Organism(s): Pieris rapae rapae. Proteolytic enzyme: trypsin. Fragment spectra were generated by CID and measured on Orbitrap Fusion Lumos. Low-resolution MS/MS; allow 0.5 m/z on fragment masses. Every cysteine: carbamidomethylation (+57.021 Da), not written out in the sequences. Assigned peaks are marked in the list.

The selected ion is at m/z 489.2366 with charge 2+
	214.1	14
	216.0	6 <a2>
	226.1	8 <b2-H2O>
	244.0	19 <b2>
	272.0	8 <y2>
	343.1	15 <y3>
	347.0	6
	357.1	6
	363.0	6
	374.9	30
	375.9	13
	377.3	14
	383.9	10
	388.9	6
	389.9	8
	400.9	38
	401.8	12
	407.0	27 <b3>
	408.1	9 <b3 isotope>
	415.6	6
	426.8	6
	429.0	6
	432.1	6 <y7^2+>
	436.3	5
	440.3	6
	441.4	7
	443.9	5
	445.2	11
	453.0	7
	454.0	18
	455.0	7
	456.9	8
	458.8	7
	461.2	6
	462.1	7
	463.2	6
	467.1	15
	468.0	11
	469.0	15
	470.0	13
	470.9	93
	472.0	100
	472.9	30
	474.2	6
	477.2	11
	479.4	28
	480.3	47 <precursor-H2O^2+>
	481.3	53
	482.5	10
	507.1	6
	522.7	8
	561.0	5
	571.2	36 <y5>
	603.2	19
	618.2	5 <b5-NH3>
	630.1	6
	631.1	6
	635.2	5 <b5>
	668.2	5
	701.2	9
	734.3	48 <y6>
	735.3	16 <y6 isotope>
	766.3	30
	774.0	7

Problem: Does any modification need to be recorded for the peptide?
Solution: No reportable modification.

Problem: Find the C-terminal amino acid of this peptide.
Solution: Residue: arginine (R).

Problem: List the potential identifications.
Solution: NEYVEAPR (0.99)

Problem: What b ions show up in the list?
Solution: b2, b3 and b5.

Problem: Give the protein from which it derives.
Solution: Carboxypeptidase (A0A220K8I1), residues 380 to 387.

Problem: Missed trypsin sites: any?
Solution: No missed cleavages.